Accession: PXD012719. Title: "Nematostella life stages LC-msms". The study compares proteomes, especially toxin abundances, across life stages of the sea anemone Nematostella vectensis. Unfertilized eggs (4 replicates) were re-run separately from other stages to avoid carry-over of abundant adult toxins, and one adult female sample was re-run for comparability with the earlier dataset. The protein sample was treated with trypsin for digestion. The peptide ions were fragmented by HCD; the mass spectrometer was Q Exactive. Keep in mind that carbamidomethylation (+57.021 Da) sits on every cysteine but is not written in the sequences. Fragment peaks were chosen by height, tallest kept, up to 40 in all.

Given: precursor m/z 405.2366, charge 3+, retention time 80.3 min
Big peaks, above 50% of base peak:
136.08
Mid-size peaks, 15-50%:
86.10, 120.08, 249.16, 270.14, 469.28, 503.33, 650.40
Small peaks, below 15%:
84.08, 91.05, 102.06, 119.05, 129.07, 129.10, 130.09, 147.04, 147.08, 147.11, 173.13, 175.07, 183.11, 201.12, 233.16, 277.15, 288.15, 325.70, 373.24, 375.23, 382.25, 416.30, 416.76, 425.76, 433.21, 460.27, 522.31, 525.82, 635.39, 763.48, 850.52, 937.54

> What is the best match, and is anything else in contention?
1. YLSSLFSLRK (0.99)

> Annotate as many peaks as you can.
[(147.11, "y1"), (416.30, "y3"), (503.33, "y4"), (650.40, "y5"), (325.70, "y5^2"), (763.48, "y6"), (382.25, "y6^2"), (850.52, "y7"), (425.76, "y7^2"), (937.54, "y8"), (469.28, "y8^2"), (525.82, "y9^2"), (277.15, "b2"), (129.10, "y1-H2O"), (130.09, "y1-NH3"), (373.24, "y6-H2O^2"), (416.76, "y7-H2O^2"), (460.27, "y8-H2O^2"), (433.21, "b4-H2O"), (249.16, "a2"), (147.08, "internal SS-CO"), (173.13, "internal LS-CO"), (175.07, "internal SS"), (183.11, "internal LS-H2O"), (201.12, "internal LS"), (270.14, "internal LSS-H2O"), (288.15, "internal LSS"), (84.08, "K-NH3 immonium"), (86.10, "L/I immonium"), (120.08, "F immonium"), (136.08, "Y immonium")]

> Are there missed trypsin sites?
1 left uncut: after R9.